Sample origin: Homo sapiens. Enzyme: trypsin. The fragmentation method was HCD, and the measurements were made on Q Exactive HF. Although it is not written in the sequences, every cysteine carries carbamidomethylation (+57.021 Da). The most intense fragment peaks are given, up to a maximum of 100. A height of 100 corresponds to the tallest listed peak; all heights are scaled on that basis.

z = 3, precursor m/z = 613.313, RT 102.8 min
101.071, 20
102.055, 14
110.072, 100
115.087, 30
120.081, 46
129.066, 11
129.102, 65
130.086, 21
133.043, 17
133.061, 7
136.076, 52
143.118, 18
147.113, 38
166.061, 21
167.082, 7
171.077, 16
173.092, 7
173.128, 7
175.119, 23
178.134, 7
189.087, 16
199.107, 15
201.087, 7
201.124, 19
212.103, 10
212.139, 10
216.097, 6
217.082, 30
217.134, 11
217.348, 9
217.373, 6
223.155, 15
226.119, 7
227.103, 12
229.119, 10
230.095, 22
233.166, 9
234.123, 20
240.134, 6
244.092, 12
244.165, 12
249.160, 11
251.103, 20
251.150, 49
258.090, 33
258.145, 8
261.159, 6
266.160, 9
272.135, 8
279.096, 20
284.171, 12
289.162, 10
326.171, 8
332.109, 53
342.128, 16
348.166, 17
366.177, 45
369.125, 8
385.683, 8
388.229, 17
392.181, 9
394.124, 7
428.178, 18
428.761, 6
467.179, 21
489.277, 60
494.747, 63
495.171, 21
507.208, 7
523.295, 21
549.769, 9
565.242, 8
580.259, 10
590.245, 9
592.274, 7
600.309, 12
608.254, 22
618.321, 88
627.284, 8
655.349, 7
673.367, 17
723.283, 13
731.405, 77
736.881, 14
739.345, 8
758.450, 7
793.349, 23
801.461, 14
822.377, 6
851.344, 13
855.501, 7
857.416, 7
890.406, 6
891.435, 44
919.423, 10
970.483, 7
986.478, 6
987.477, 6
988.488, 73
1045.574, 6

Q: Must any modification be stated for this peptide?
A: No, nothing to report.

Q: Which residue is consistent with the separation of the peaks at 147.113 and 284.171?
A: The interval measures 137.058 and matches histidine (H), residue mass 137.059.

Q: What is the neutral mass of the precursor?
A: Neutral mass = 3 × (m/z − 1.00728) = 1836.917 Da.

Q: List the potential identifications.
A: DLHPNTDPFKFEIHK (confidence 0.99)

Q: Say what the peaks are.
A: 147.113 y(1)+; 284.171 y(2)+; 673.367 y(5)+; 801.461 y(6)+; 1045.574 y(8)+; 523.295 y(8)++; 736.881 y(12)++; 229.119 b(2)+; 366.177 b(3)+; 793.349 b(7)+; 890.406 b(8)+; 129.102 y(1)-H2O+; 130.086 y(1)-NH3+; 266.160 y(2)-H2O+; 348.166 b(3)-H2O+; 201.124 a(2)+; 428.178 internal PNTD; 102.055 E immonium; 110.072 H immonium; 120.081 F immonium
Likely co-fragmented peptide: TDDYLDQPCLETVNR (3+), giving 175.119 y(1)+; 217.082 b(2)+; 289.162 y(2)+; 332.109 b(3)+; 388.229 y(3)+; 489.277 y(4)+; 495.171 b(4)+; 608.254 b(5)+; 618.321 y(5)+; 723.283 b(6)+; 731.405 y(6)+; 851.344 b(7)+; 891.435 y(7)+; 988.488 y(8)+